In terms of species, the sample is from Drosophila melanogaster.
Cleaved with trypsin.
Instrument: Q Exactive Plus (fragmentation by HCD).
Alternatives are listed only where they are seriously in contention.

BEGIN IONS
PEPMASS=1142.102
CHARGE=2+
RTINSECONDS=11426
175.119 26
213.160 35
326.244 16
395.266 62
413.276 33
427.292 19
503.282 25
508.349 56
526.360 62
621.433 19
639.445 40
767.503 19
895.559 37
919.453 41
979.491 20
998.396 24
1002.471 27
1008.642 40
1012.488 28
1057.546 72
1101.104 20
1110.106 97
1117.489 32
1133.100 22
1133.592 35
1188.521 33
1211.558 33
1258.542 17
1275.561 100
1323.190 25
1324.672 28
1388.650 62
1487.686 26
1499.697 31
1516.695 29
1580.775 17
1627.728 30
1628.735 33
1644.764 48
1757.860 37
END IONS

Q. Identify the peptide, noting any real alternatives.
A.
  VLLSLIQQISADM(+15.99)TNHNELK	99%

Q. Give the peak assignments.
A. 213.160 b2, 326.244 b3, 395.266 b4-H2O, 413.276 b4, 427.292 internal LLSL, 503.282 y4, 508.349 b5-H2O, 526.360 b5, 621.433 b6-H2O, 639.445 b6, 767.503 b7, 895.559 b8, 979.491 y17(2+), 1002.471 y8, 1008.642 b9, 1110.106 prec-CH4SO(2+), 1117.489 y9, 1133.100 prec-H2O(2+), 1133.592 prec-NH3(2+), 1188.521 y10, 1211.558 y11-CH4SO, 1258.542 y11-NH3, 1275.561 y11, 1388.650 y12, 1499.697 y13-NH3, 1516.695 y13, 1580.775 y14-CH4SO, 1627.728 y14-NH3, 1628.735 y14-NH3+i, 1644.764 y14, 1757.860 y15

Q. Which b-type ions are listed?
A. b2, b3, b4, b5, b6, b7, b8 and b9.